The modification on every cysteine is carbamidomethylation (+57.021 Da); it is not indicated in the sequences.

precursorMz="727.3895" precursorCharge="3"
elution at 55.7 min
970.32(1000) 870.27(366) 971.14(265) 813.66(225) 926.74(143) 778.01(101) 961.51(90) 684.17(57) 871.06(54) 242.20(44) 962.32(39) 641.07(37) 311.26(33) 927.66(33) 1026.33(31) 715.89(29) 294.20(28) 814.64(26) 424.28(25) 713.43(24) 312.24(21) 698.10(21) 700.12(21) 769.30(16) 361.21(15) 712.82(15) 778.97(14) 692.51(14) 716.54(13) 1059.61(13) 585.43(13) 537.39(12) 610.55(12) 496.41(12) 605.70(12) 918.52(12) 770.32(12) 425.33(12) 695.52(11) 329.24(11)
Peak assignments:
  242.20 b2+
  424.28 b4-H2O+
  713.43 y12++
  778.01 y13++
  813.66 y14++
  870.27 y15++
  926.74 y16++
  970.32 b9+ or y17++
Proposed peptide: IQSIIAENTVENVALSHWR (very strong)
Theoretical neutral mass: 2179.1386 Da
Mass error: +3.7 ppm
Intensity explained: 66%
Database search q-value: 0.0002
Order taken from the database: I1-Q2, N8-R19

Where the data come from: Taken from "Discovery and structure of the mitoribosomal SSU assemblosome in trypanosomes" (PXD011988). The specimen is from Trypanosoma brucei brucei TREU927. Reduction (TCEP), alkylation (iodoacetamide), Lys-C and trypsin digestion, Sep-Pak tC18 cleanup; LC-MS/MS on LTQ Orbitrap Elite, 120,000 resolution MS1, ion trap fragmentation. Peptides were generated by digestion with trypsin. The experiment used LTQ Orbitrap Elite as its mass spectrometer. The fragment scans are low resolution (about ±0.5 m/z).